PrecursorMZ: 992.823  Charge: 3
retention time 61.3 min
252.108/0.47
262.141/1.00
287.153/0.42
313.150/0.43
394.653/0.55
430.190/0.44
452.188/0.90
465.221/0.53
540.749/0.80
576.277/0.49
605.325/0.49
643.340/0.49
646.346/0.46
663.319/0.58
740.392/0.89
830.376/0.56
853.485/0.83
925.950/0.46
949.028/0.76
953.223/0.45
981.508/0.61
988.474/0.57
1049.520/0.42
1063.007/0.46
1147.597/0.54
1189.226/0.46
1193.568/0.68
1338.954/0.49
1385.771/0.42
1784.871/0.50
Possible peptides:
1) HNAETEAVDLLMDVEDLDLLLEHVDK (confidence 90%)
PTMs: none
Calculated monoisotopic mass: 2975.4434 Da
Intensity explained: 35%
Backbone bonds with an ion: 7 of 25
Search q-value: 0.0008
Protein match: 26S proteasome non-ATPase regulatory subunit 2 homolog A (RPN1A, Q9SIV2)
Measured neutral mass: 2975.447 Da
Annotation:
b2: 252.108
y2: 262.141
b4: 452.188
b10++: 540.749
y11-H2O++: 646.346
y6: 740.392
y7: 853.485
b11: 1193.568

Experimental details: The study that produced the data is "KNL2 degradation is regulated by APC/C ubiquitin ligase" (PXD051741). Source organism: Arabidopsis thaliana. Sample conditions: extract: IgG bead affinity purification, in-gel tryptic digest. The peptides result from digestion with trypsin. What were the spectra measured on? maXis.